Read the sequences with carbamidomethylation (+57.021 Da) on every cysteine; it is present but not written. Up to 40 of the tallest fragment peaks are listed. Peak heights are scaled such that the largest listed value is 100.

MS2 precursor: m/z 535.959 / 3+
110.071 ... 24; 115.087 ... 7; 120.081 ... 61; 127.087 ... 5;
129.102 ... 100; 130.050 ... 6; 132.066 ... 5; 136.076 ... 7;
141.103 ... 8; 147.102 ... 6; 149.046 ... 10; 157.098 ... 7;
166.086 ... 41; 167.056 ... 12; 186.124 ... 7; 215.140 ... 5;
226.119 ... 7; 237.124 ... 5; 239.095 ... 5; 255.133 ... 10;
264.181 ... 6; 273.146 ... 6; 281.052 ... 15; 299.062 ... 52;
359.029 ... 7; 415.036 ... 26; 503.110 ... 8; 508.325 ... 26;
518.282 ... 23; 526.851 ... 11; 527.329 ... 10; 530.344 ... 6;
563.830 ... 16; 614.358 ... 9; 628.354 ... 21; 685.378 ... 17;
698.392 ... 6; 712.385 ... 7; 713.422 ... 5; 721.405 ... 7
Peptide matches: {"SIRKEVKGDLENAF": "90%"}
Modifications: none | Formula: C70H116N20O23 | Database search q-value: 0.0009 | Observed mass: 1604.855 Da | Residues the ladder does not order: S1-E5, K7-L10
Fragment annotation: 120.08 imm F, 166.09 y1, 237.12 y2, 527.33 int. IRKE, 563.83 b10^2+, 614.36 b5, 628.35 b11^2+, 685.38 b12^2+, 712.39 b13-NH3^2+, 713.42 b6

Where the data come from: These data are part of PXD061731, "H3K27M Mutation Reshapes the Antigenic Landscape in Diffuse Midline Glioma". Sampled organism(s): Homo sapiens. The sample: strain: BT245; material: cells; genotype: H3K27M knockout (mutant H3F3A allele disrupted); health: diffuse midline glioma, H3K27-altered; treatment: untreated; medium: tumour stem medium; extract: HLA class I immunoprecipitation (W6/32). Enzyme: none (no digestion step). Spectra were recorded on Orbitrap Exploris 480 using HCD fragmentation.